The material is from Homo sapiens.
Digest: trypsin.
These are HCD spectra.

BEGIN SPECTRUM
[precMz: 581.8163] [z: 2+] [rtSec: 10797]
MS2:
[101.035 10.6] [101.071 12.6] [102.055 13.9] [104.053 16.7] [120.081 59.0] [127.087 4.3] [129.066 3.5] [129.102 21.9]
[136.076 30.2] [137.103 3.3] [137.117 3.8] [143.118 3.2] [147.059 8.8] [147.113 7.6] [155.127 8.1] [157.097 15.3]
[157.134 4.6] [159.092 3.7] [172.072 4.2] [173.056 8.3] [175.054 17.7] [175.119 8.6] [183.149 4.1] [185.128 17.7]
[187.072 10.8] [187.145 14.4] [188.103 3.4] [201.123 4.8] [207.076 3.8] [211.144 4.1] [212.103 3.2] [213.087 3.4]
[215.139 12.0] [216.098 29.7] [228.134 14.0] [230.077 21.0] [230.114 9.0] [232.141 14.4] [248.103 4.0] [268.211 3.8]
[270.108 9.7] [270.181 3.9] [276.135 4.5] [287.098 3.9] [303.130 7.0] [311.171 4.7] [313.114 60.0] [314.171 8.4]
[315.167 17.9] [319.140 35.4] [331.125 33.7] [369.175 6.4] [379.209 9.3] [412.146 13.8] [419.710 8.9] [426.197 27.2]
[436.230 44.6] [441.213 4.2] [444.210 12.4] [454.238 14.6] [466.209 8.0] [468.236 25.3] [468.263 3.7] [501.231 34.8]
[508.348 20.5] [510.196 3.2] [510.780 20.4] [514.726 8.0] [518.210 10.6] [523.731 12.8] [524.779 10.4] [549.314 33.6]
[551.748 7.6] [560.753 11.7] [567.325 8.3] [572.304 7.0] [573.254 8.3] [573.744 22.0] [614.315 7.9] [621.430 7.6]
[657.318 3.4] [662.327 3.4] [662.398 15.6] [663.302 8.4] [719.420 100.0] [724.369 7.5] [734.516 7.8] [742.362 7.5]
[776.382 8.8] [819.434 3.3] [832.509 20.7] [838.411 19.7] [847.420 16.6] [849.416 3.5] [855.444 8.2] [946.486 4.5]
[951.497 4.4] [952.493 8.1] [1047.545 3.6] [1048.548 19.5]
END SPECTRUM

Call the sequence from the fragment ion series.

Precursor (2+) at m/z 581.8163: neutral mass 1161.618 Da.

We read the y series from the C-terminus, starting from water plus a proton (19.018):
y1 175.119: +156.101 = R
y2 232.141: +57.022 = G
y3 379.209: +147.068 = F
y4 436.230: +57.021 = G
y5 549.314: +113.084 = L/I
y6 662.398: +113.084 = L/I
y7 719.420: +57.022 = G
y8 832.509: +113.089 = L/I
Gap between the last y ion and the whole peptide (MH+): 330.12 = a gap (residues unknown)

b fragments, read from the N-terminus, starting with one proton (1.007):
b1 101.035: +100.028 = G with the terminal +43.01
b2 230.077: +129.042 = E
b3 331.125: +101.048 = T
b4 444.210: +113.085 = L/I
b5 501.231: +57.021 = G
b6 614.315: +113.084 = L/I

The assignment is [+43.0058]-GETLGLIGFGR, and calculation gives its mass as 1161.614 Da. These steps cannot tell L from I.

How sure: 0.99
Labelled peaks: 719.420 = y7+, 313.114 = b3-H2O+, 120.081 = immonium F, 436.230 = y4+, 501.231 = b5+, 331.125 = b3+, 549.314 = y5+, 426.197 = b4-H2O+, 230.077 = b2+, 832.509 = y8+, 662.398 = y6+, 232.141 = y2+, 102.055 = immonium E, 444.210 = b4+, 101.035 = b1+, 379.209 = y3+, 175.119 = y1+, 614.315 = b6+, 303.130 = a3+